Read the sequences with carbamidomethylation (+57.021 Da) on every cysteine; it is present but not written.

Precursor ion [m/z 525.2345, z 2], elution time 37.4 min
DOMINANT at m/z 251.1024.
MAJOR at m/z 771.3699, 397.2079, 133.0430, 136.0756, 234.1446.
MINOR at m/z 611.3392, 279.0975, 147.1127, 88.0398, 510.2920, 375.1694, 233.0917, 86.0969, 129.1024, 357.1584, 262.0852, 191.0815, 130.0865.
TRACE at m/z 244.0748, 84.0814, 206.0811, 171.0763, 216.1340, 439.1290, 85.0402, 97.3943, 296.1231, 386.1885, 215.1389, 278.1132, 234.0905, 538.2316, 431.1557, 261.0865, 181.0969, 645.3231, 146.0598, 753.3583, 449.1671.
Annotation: [(147.1127, "y1"), (234.1446, "y2"), (397.2079, "y3"), (510.2920, "y4"), (611.3392, "y5"), (771.3699, "y6"), (386.1885, "y6^2+"), (279.0975, "b2"), (439.1290, "b3"), (129.1024, "y1-18"), (130.0865, "y1-17"), (216.1340, "y2-18"), (753.3583, "y6-18"), (261.0865, "b2-18"), (88.0398, "a1"), (251.1024, "a2"), (215.1389, "internal TI"), (234.0905, "internal CT-28"), (244.0748, "internal CT-18"), (262.0852, "internal CT"), (357.1584, "internal CTI-18"), (375.1694, "internal CTI"), (538.2316, "internal YCTI"), (84.0814, "K-17 immonium"), (86.0969, "L/I immonium"), (133.0430, "C(cam) immonium"), (136.0756, "Y immonium")]
Match: DYCTIYSK, 99%
Modifications: only the fixed ones
Elemental formula: C46H68N10O16S
Share of listed intensity explained: 89%
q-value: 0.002
Protein match: Uncharacterized protein (PLOB_00033580, A0ABN8NZN7)
Position in protein: 710-717
Observed mass: 1048.454 Da

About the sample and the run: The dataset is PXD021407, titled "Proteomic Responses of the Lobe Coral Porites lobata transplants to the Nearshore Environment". The analysed material came from Porites lobata. Experimental condition: material: coral fragment; extract: host S9 post-mitochondrial protein fraction, tryptic digest. Proteolytic enzyme: trypsin. Measured on Q Exactive (HCD).